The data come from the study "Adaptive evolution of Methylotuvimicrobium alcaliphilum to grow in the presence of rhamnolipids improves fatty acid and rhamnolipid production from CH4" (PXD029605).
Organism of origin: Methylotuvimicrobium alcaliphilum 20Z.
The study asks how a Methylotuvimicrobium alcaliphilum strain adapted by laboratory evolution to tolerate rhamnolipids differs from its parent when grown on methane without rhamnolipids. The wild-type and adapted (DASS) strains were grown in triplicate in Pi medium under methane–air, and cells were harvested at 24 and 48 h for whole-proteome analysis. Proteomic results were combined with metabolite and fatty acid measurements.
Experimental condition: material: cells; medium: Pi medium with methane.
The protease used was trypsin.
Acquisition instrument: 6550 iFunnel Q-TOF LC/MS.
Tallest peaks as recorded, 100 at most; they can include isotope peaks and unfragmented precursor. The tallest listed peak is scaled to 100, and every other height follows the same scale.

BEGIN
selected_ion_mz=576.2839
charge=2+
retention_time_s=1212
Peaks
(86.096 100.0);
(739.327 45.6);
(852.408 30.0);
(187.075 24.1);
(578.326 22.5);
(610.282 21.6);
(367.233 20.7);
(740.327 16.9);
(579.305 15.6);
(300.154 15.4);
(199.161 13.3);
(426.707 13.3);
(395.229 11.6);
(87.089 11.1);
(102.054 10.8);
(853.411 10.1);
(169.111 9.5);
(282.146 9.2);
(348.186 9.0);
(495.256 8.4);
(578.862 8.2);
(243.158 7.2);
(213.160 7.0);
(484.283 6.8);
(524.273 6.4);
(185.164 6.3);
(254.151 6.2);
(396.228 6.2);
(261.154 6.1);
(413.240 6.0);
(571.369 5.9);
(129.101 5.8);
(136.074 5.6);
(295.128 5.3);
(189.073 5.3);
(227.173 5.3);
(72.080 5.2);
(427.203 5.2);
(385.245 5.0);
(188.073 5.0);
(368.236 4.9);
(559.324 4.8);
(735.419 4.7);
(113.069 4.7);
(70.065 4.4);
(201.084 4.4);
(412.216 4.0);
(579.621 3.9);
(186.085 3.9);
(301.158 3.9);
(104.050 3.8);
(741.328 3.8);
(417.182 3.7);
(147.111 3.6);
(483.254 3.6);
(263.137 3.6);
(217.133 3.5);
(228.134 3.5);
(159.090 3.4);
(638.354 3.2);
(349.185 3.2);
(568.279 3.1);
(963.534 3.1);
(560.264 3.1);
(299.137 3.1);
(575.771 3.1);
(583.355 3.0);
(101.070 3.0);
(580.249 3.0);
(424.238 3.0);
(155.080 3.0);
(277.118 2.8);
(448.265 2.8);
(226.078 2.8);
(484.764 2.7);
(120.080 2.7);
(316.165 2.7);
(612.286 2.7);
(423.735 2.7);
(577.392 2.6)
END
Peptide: EGIIEDFSNK
ID confidence: probable, 90%
Molecular formula: C50H78N12O19 | Precursor error: +2.3 ppm | Protein's organism: Methylotuvimicrobium alcaliphilum | Neutral mass: 1150.553 Da | Order not fixed by the main ion series: E1-G2
Explained peaks:
ion	m/z
y1	147.111
y2	261.154
y3	348.186
y4	495.256
y5	610.282
y6	739.327
y7	852.408
y7++	426.707
y8++	483.254
b3	300.154
b4	413.240
y1-H2O	129.101
b3-H2O	282.146
b4-H2O	395.229
b5-H2O	524.273
a1	102.054
a4	385.245
II internal	227.173
L/I immonium	86.096
F immonium	120.080
b3 13C	301.158
b4-H2O 13C	396.228
y6 13C	740.327
y6 13C2	741.328
y7 13C	853.411